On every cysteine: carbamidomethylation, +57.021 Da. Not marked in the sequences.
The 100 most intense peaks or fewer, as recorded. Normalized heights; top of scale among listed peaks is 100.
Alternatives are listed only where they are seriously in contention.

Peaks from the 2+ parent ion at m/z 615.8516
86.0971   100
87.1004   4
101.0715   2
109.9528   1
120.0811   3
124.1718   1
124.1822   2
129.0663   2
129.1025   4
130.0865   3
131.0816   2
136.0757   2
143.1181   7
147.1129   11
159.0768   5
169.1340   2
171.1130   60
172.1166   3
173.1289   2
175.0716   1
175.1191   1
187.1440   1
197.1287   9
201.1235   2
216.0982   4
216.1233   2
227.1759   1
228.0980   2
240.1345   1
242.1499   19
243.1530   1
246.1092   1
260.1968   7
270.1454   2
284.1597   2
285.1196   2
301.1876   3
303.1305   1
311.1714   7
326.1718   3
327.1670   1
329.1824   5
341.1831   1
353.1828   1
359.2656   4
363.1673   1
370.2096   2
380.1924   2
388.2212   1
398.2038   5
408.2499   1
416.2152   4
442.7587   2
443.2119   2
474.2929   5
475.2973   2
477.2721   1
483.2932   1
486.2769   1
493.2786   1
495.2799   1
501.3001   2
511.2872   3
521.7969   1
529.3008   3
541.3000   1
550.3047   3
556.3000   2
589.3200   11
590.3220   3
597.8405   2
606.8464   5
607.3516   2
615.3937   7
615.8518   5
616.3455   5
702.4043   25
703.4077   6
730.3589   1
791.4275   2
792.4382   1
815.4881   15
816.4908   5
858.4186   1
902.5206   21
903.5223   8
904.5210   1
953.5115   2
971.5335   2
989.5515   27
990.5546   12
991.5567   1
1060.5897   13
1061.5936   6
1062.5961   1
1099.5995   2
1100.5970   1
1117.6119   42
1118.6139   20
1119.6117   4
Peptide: IGASSLLDDVLK (99%)
Monoisotopic mass: 1229.6867 Da
Intensity explained: 89%
Cleavages seen: 11 of 11
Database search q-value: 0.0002
Source protein: deoxyribose-phosphate aldolase (WBGene00099646, A0A2A6B3S2)
Observed mass: 1229.689 Da
Order not fixed by the main ion series: none
Matched peaks: 86.0971 immonium L/I | 87.1004 immonium L/I+i | 101.0715 int GA-CO | 129.0663 int GA | 129.1025 y1-H2O | 130.0865 y1-NH3 | 131.0816 int AS-CO | 143.1181 a2 | 147.1129 y1 | 159.0768 int AS | 171.1130 b2 | 172.1166 b2+i | 173.1289 int SL-CO | 175.0716 int SS | 201.1235 int SL | 216.0982 int GAS | 227.1759 int LL | 228.0980 int ASS-H2O | 242.1499 b3 | 243.1530 b3+i | 246.1092 int ASS | 260.1968 y2 | 301.1876 a4 | 303.1305 int GASS | 311.1714 b4-H2O | 329.1824 b4 | 359.2656 y3 | 388.2212 a5 | 398.2038 b5-H2O | 408.2499 y7^2 | 416.2152 b5 | 442.7587 y8-H2O^2 | 443.2119 int LDDV | 474.2929 y4 | 475.2973 y4+i | 486.2769 y9-H2O^2 | 495.2799 y9^2 | 501.3001 a6 | 511.2872 b6-H2O | 521.7969 y10-H2O^2 | 529.3008 b6 | 550.3047 y11-H2O^2 | 589.3200 y5 | 590.3220 y5+i | 606.8464 precursor-H2O^2 | 607.3516 precursor-H2O^2+i | 615.8518 precursor^2 | 702.4043 y6 | 703.4077 y6+i | 815.4881 y7 | 816.4908 y7+i | 902.5206 y8 | 903.5223 y8+i | 904.5210 y8+2i | 971.5335 y9-H2O | 989.5515 y9 | 990.5546 y9+i | 991.5567 y9+2i | 1060.5897 y10 | 1061.5936 y10+i | 1062.5961 y10+2i | 1099.5995 y11-H2O | 1100.5970 y11-H2O+i | 1117.6119 y11 | 1118.6139 y11+i | 1119.6117 y11+2i

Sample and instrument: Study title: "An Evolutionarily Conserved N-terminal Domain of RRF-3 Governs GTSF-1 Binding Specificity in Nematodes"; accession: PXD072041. Organisms in this study: Caenorhabditis briggsae and Pristionchus pacificus. Conditions of this sample: material: whole animals (gravid adults); genotype: wild type; treatment: IgG control (rabbit IgG); time: adult; extract: immunoprecipitation. The protein sample was treated with trypsin for digestion. Instrument = Q Exactive Plus; fragmentation = HCD.